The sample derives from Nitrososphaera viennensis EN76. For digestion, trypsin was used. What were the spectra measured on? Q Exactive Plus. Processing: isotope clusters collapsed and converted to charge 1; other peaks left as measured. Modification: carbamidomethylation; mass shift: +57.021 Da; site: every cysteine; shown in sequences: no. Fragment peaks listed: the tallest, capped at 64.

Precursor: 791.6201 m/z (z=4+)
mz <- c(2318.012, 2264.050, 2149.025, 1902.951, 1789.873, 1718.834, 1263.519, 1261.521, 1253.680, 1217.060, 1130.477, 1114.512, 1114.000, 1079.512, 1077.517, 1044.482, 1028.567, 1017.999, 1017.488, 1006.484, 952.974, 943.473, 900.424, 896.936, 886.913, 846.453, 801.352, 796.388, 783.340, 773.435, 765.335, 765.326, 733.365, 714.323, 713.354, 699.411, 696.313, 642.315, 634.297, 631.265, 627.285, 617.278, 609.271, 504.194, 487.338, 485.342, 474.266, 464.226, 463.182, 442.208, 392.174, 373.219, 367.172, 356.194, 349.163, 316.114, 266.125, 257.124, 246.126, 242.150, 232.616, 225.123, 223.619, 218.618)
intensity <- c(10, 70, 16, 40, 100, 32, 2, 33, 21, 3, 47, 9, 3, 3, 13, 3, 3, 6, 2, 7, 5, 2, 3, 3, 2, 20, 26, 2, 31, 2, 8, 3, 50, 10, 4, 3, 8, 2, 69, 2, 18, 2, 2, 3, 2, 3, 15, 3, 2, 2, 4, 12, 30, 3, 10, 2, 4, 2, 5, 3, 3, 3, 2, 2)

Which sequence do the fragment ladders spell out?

For precursor m/z 791.6201 and charge 4+: neutral mass 3162.451 Da.

y ladder, starting at 19.018 for water plus a proton, read from the C-terminus:
y 373.219: +354.201 = residues left unassigned
y 474.266: +101.047 = T
y 634.297: +160.031 = C(+57.02)
y 733.365: +99.068 = V
y 846.453: +113.088 = L/I
y 1006.484: +160.031 = C(+57.02)
y 1077.517: +71.033 = A
y 1718.834: +641.317 = residues left unassigned
y 1789.873: +71.039 = A
y 1902.951: +113.078 = L/I
y 2149.025: +246.074 = possibly D + M
y 2264.050: +115.025 = D
Taking the last y ion from MH+ leaves 899.41 = residues left unassigned

We read the b series from the N-terminus, starting from a proton (1.007):
b 266.125: +265.118 = possibly H + Q
b 367.172: +101.047 = T
b 464.226: +97.054 = P
b 627.285: +163.059 = Y
b 714.323: +87.038 = S
b 801.352: +87.029 = S
b 900.424: +99.072 = V
b 1130.477: +230.053 = a mass that would fit D + D
b 1261.521: +131.044 = M
b 2318.012: +1056.491 = residues left unassigned

b 1130.477 plus y 2149.025 differs from the neutral mass plus two protons by 115.04 = D

Combined: [gap 265.118]TPYSSVDDMLA[gap 641.317]ACLVCT[gap 354.201]. These steps give only the mass of each gap. Leu and Ile weigh the same, so both are written L.

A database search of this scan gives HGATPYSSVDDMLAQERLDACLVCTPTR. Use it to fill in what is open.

- HGA: calculated 265.117, observed 265.118
- QERLD: calculated 641.313, observed 641.317
- PTR: calculated 354.202, observed 354.201
The peptide's calculated mass is 3162.453 Da.

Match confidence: almost certain, 99%
Ions assigned: {"232.616": "b_5²⁺", "266.125": "b_3", "349.163": "b_4-H2O", "356.194": "y_3-NH3", "367.172": "b_4", "373.219": "y_3", "392.174": "b_8-H2O²⁺", "464.226": "b_5", "474.266": "y_4", "609.271": "b_6-H2O", "617.278": "y_5-NH3", "627.285": "b_6", "631.265": "b_12²⁺", "634.297": "y_5", "696.313": "b_19³⁺", "714.323": "b_7", "733.365": "y_6", "783.340": "b_8-H2O", "801.352": "b_8", "846.453": "y_7", "886.913": "y_15-NH3²⁺", "900.424": "b_9", "943.473": "y_16-NH3²⁺", "1006.484": "y_8", "1017.488": "y_17²⁺", "1077.517": "y_9", "1079.512": "b_20²⁺", "1130.477": "b_11", "1217.060": "y_21-NH3²⁺", "1261.521": "b_12", "1718.834": "y_14", "1789.873": "y_15", "1902.951": "y_16", "2149.025": "y_18", "2264.050": "y_19", "2318.012": "b_21"}